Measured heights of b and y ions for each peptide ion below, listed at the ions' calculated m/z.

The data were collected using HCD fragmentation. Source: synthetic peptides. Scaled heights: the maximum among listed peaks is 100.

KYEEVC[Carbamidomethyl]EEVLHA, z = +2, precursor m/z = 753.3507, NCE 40
(227.114, 100) <y2>
(340.198, 18) <y3>
(1067.435, 10) <b8>
(649.319, 8) <b5>
(292.166, 8) <b2>
(421.208, 6) <b3>
(938.392, 5) <b7>
(550.251, 4) <b4>
(857.382, 4) <y7>
(1166.503, 4) <b9>
(809.350, 3) <b6>
(439.266, 3) <y4>
(568.309, 2) <y5>
(956.451, 2) <y8>
(697.352, 2) <y6>

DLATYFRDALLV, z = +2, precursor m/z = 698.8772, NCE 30
(1166.584, 100) <b10>
(229.118, 98) <b2>
(231.170, 84) <y2>
(1168.636, 59) <y10>
(1053.500, 56) <b9>
(1097.599, 55) <y9>
(996.551, 55) <y8>
(300.155, 34) <b3>
(118.086, 33) <y1>
(833.488, 33) <y7>
(982.463, 19) <b8>
(401.203, 17) <b4>

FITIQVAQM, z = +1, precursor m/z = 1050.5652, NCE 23
(702.419, 100) <b6>
(773.456, 72) <b7>
(901.514, 70) <b8>
(603.350, 54) <b5>
(576.281, 46) <y5>
(362.207, 13) <b3>
(689.365, 13) <y6>
(475.292, 11) <b4>
(790.413, 9) <y7>
(448.222, 9) <y4>
(278.117, 6) <y2>
(349.154, 4) <y3>
(261.160, 3) <b2>

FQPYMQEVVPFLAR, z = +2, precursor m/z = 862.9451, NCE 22
(725.382, 100) <y12(2+)>
(1449.756, 18) <y12>
(276.134, 14) <b2>
(603.361, 13) <y5>
(1058.599, 6) <y9>
(702.430, 5) <y6>
(930.541, 4) <y8>
(1122.529, 4) <b9>
(1189.640, 4) <y10>
(801.498, 4) <y7>
(795.349, 3) <b6>
(667.291, 3) <b5>
(1023.460, 2) <b8>
(536.250, 1) <b4>
(924.392, 1) <b7>
(789.411, 1) <y13(2+)>
(246.156, 1) <y2>
(1352.703, 1) <y11>
(175.119, 1) <y1>
(595.324, 1) <y10(2+)>
(373.187, 1) <b3>
(359.240, 1) <y3>
(676.855, 1) <y11(2+)>
(1479.734, 1) <b12>
(506.309, 1) <y4>
(1366.650, 1) <b11>
(1550.771, 1) <b13>

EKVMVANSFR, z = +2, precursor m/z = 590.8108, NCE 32
(824.408, 100) <y7>
(923.477, 81) <y8>
(594.299, 56) <y5>
(693.368, 49) <y6>
(357.213, 34) <b3>
(258.145, 14) <b2>
(523.262, 12) <y4>
(526.289, 8) <y9(2+)>
(175.119, 6) <y1>
(488.254, 5) <b4>
(409.219, 5) <y3>
(322.187, 3) <y2>
(587.322, 2) <b5>
(658.359, 1) <b6>
(347.188, 1) <y6(2+)>
(1051.572, 1) <y9>

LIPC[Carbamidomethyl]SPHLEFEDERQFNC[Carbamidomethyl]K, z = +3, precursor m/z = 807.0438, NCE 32
(924.920, 100) <y14(2+)>
(807.865, 71) <y12(2+)>
(1096.978, 55) <y17(2+)>
(147.113, 53) <y1>
(968.436, 49) <y15(2+)>
(491.232, 47) <y7(2+)>
(876.394, 44) <y13(2+)>
(981.457, 43) <y7>
(307.143, 27) <y2>
(1372.595, 26) <y10>
(1501.638, 25) <y11>
(1048.452, 21) <y16(2+)>